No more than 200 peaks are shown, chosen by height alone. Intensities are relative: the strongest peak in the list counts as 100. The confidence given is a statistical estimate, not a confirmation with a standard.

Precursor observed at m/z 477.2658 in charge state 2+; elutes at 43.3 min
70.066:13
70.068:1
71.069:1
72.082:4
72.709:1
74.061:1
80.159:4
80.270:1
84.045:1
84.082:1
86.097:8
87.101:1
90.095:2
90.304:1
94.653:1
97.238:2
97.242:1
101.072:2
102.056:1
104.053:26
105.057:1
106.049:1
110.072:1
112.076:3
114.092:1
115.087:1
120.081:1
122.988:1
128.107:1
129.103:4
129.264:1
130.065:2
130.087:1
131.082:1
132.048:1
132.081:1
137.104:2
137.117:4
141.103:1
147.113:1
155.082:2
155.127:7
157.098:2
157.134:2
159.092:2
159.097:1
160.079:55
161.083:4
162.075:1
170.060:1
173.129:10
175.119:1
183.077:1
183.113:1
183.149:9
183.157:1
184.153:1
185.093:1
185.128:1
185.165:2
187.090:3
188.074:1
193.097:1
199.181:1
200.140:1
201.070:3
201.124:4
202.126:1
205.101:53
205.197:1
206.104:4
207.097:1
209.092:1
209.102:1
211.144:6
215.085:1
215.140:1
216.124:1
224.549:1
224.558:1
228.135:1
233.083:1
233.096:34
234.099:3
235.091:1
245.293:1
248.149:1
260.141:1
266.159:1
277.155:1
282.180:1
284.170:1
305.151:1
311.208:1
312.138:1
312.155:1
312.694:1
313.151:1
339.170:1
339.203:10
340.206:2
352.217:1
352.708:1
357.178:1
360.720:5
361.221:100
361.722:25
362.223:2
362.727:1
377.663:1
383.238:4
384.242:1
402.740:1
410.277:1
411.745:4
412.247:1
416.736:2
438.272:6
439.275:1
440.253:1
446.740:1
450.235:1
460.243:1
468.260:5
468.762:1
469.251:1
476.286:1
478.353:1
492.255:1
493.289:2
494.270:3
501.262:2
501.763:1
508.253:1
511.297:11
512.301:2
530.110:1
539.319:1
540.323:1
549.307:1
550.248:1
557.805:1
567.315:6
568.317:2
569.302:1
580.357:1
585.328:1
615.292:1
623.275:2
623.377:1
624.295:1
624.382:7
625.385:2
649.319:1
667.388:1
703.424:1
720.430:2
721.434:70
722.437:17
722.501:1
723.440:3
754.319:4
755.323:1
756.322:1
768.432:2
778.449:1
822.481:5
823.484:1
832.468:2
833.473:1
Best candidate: MTPIQVEK(+8) (confidence 99%)
Modified residues: a heavy SILAC label on K8; Monoisotopic mass: 952.5143 Da; Share of listed intensity explained: 72%; Bonds covered: 7 of 7; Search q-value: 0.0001; Protein match: Dipeptidase B, isoform A (Dip-B, Q9VFQ9); Residues whose order the peaks leave open: none
Annotated peaks: 155.127 [y1 +K(+8)]; 284.170 [y2 +E]; 383.238 [y3 +V]; 511.297 [y4 +Q]; 624.382 [y5 +I]; 312.694 [y5^2]; 721.434 [y6 +P]; 361.221 [y6^2]; 822.481 [y7 +T]; 411.745 [y7^2]; 233.096 [b2 +MT]; 137.117 [y1-H2O]; 266.159 [y2-H2O]; 493.289 [y4-H2O]; 494.270 [y4-NH3]; 703.424 [y6-H2O]; 352.217 [y6-H2O^2]; 352.708 [y6-NH3^2]; 402.740 [y7-H2O^2]; 215.085 [b2-H2O]; 312.138 [b3-H2O]; 205.101 [a2]; 468.260 [precursor-H2O^2]; 183.149 [PI-CO internal]; 200.140 [QV-CO internal]; 211.144 [PI internal]; 228.135 [QV internal]; 339.203 [PIQ internal]; 357.178 [QVE internal]; 438.272 [PIQV internal]; 440.253 [TPIQ internal]; 567.315 [PIQVE internal]; 70.066 [Imm-P]; 72.082 [Imm-V]; 74.061 [Imm-T]; 84.045 [Imm-E-H2O]; 86.097 [Imm-L/I]; 101.072 [Imm-Q]; 102.056 [Imm-E]; 104.053 [Imm-M]; 71.069 [Imm-P 13C]; 87.101 [Imm-L/I 13C]; 105.057 [Imm-M 13C]; 184.153 [PI-CO internal 13C]; 206.104 [a2 13C]; 234.099 [b2 13C]; 340.206 [PIQ internal 13C]; 361.722 [y6^2 13C]; 362.223 [y6^2 13C2]; 362.727 [y6^2 13C3]; 384.242 [y3 13C]; 412.247 [y7^2 13C]; 439.275 [PIQV internal 13C]; 468.762 [precursor-H2O^2 13C]; 512.301 [y4 13C]; 568.317 [PIQVE internal 13C]; 625.385 [y5 13C]; 722.437 [y6 13C]; 723.440 [y6 13C2]; 823.484 [y7 13C]

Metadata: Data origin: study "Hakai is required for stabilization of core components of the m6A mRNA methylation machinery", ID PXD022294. Organism: Drosophila melanogaster. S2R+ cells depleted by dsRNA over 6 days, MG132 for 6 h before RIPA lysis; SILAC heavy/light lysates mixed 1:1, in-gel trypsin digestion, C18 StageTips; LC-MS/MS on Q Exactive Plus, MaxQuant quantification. Experimental condition: strain: S2R+; material: cells; silac mix: Hakai knockdown (heavy) vs lacZ control knockdown (light), forward. Digestion enzyme: trypsin. Recorded with HCD fragmentation (instrument: Q Exactive Plus).